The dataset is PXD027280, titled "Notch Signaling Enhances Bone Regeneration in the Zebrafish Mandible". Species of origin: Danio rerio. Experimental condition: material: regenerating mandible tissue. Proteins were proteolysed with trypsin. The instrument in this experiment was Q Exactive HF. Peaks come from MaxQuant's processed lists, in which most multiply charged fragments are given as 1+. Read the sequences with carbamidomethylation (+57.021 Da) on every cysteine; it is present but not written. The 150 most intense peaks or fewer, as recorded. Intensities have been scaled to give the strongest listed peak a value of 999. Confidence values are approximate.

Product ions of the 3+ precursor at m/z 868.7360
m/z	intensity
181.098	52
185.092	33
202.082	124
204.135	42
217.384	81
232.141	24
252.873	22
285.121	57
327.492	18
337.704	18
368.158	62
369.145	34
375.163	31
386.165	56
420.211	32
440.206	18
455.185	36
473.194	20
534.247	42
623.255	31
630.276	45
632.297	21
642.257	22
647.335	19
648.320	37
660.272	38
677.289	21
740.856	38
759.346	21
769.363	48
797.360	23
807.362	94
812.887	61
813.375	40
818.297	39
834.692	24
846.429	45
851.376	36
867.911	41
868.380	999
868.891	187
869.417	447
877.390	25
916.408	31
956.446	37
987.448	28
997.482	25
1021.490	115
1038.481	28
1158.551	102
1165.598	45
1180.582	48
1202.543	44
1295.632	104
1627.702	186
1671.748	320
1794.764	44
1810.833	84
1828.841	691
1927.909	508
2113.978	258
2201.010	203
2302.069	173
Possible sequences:
#1 NSTTSWVGFSGGQHHTLCLNSEGK (0.99)
Modifications: only the fixed ones | Formula: C110H166N34O38S | Mass error: +1.5 ppm | Explained intensity: 48% | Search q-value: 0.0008 | Protein: Regulator of chromosome condensation (rcc1, Q6NY65) | Location: 288-311 | Taxon: Danio rerio | Observed mass: 2603.186 Da | Stretches of unproven order: N1-S2, G8-F9, G12-Q13, T16-L17, S21-E22, G23-K24
Marked peaks: [(202.082, "b2+"), (204.135, "y2+"), (285.121, "b3-H2O+"), (386.165, "b4-H2O+"), (420.211, "y4+"), (473.194, "b5-H2O+"), (534.247, "y5+"), (647.335, "y6+"), (648.320, "y11++"), (660.272, "b6-NH3+"), (677.289, "b6+"), (740.856, "y13++"), (759.346, "b7-NH3+"), (769.363, "y14++"), (807.362, "y7+"), (812.887, "y15++"), (877.390, "y16-H2O++"), (1021.490, "y9+"), (1158.551, "y10+"), (1295.632, "y11+"), (1810.833, "y17-H2O+"), (1828.841, "y17+"), (1927.909, "y18+"), (2113.978, "y19+"), (2201.010, "y20+"), (2302.069, "y21+")]